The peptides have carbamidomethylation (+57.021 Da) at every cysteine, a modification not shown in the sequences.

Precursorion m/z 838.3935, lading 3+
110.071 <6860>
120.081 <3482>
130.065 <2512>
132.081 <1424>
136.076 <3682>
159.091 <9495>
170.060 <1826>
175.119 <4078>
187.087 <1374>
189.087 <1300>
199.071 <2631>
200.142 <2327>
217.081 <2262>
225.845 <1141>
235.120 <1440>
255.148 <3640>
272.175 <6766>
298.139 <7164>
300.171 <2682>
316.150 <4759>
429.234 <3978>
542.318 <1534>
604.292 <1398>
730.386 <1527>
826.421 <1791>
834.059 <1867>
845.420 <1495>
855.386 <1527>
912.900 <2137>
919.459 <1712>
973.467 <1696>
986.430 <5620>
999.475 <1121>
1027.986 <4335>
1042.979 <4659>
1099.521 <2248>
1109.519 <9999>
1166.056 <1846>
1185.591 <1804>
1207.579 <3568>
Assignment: DTVIIFDSDWNPHQDLQAQDR
Assignment confidence: very high, 99%
Modified residues: none
Molecular formula: C109H161N31O38
Calculated monoisotopic mass: 2512.1619 Da
Precursor mass error: -1.3 ppm
Bond coverage: 11 of 20
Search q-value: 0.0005
From protein: SWI/SNF-related matrix-associated actin-dependent regulator of chromatin subfamily A member 4 (SMARCA4, P51532)
Precursor neutral mass: 2512.159 Da
Termini: one end was not made by the enzyme
Stretches of unproven order: D1-T2, S8-N11, P12-H13, L16-D20
Annotation:
110.071 <6860> Imm-H
120.081 <3482> Imm-F
130.065 <2512> n/a
132.081 <1424> n/a
136.076 <3682> n/a
159.091 <9495> Imm-W
170.060 <1826> n/a
175.119 <4078> y1
187.087 <1374> n/a
189.087 <1300> a2
199.071 <2631> b2-H2O
200.142 <2327> n/a
217.081 <2262> b2
225.845 <1141> n/a
235.120 <1440> PH internal
255.148 <3640> n/a
272.175 <6766> n/a
298.139 <7164> b3-H2O
300.171 <2682> n/a
316.150 <4759> b3
429.234 <3978> b4
542.318 <1534> b5
604.292 <1398> y10 2+
730.386 <1527> y6
826.421 <1791> n/a
834.059 <1867> n/a
845.420 <1495> y7
855.386 <1527> y14 2+
912.900 <2137> y15 2+
919.459 <1712> n/a
973.467 <1696> y8
986.430 <5620> y16 2+
999.475 <1121> n/a
1027.986 <4335> n/a
1042.979 <4659> y17 2+
1099.521 <2248> y18 2+
1109.519 <9999> n/a
1166.056 <1846> n/a
1185.591 <1804> n/a
1207.579 <3568> y10

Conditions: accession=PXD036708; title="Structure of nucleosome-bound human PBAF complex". In terms of species, the sample is from Homo sapiens. Recorded for this sample: strain: Expi293F; material: purified recombinant PBAF complex bound to acetylated nucleosome; treatment: DSS cross-linking with ADP-BeF3. The protease used was trypsin. Acquisition: HCD on Q Exactive.